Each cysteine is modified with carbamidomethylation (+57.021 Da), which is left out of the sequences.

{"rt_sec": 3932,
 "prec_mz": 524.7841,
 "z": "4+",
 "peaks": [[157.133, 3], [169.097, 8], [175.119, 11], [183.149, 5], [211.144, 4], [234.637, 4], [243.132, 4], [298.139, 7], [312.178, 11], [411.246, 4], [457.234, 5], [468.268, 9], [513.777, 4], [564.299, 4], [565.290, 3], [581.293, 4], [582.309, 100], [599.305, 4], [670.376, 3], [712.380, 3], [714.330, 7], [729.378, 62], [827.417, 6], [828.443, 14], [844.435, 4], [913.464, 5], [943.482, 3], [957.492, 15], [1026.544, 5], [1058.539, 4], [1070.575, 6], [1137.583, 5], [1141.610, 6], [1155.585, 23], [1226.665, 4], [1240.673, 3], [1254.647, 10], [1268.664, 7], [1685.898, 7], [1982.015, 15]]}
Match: IPAESTLDKAIEVFGGGVHR
Confidence in the match: secure
Modifications: none; Molecular formula: C93H150N26O29; Theoretical neutral mass: 2095.1062 Da; Backbone bonds with an ion: 14 of 19; Protein match: Protein SDS23 (SMACR_03525, A0A8S9A3Z6); Residues: 223-242; Species: Sordaria macrospora; Precursor neutral mass: 2095.107 Da
Annotated peaks: 169.097 internal PA | 175.119 y1 | 183.149 a2 | 211.144 b2 | 234.637 y4^2+ | 243.132 internal IE | 298.139 internal PAE | 312.178 y2 | 411.246 y3 | 468.268 y4 | 513.777 b10^2+ | 565.290 y6-17 | 581.293 b6-18 | 582.309 y6 | 599.305 b6 | 712.380 b7 | 729.378 y7 | 827.417 b8 | 828.443 y8 | 943.482 y18^2+ | 957.492 y9 | 1026.544 b10 | 1070.575 y10 | 1141.610 y11 | 1240.673 a12 | 1268.664 b12 | 1685.898 b17

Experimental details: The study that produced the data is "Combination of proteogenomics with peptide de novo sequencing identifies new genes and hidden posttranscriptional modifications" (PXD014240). The material is from Sordaria macrospora. Recorded for this sample: strain: R19027 (wild type); genotype: wild type; genome: PRJNA391581; material: mycelium; time: 7 days; medium: BMM liquid medium; method: trypsin digestion, pH 8. Proteins were cut into peptides with trypsin.